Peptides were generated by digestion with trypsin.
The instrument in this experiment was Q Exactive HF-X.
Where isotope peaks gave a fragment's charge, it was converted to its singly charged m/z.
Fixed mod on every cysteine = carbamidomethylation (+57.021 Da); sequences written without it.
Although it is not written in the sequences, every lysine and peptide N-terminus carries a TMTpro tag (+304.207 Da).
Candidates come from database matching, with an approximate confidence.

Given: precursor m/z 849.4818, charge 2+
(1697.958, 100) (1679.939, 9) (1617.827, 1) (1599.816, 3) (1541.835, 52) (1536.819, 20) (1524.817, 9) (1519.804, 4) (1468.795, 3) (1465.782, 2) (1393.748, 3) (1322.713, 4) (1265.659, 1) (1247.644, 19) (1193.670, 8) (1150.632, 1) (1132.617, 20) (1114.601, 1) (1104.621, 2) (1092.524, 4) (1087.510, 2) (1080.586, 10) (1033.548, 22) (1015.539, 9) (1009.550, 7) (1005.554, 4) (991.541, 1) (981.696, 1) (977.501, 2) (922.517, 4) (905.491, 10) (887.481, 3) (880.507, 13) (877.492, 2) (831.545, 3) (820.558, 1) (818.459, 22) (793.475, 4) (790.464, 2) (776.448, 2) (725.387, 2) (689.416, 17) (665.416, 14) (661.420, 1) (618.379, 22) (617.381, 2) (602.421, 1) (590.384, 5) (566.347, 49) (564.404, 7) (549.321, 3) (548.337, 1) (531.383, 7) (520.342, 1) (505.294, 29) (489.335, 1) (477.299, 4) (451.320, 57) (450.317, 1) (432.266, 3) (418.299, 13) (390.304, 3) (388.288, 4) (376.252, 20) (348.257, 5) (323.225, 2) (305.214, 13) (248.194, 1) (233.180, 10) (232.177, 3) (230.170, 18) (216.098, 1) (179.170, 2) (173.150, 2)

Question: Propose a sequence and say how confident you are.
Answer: AEIAESQVN[+0.9840]K (secure, 99%)

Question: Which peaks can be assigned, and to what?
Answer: 1697.958 [parent]; 451.320 [y1]; 566.347 [y2]; 505.294 [b2]; 618.379 [b3]; 1033.548 [b7]; 818.459 [b5]; 1132.617 [b8]; 376.252 [b1]; 1247.644 [b9]; 689.416 [b4]; 665.416 [y3]; 880.507 [y5]; 305.214 [whole tag]; 1080.586 [y7]; 905.491 [b6]; 1015.539 [b7-H2O]; 1193.670 [y8]; 1009.550 [y6]; 590.384 [a3]; 348.257 [a1]; 793.475 [y4]; 1322.713 [y9]; 477.299 [a2]; 1005.554 [a7]; 549.321 [y2-NH3]; 887.481 [b6-H2O]; 1104.621 [a8]; 790.464 [a5]; 776.448 [y4-NH3]; 877.492 [a6]; 991.541 [y6-H2O]; 661.420 [a4]; 1114.601 [b8-H2O]; 216.098 [SQ internal]; 548.337 [y2-H2O]

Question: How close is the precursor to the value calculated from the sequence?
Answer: By calculation the m/z is 849.4819, which means an error of -0.1 ppm.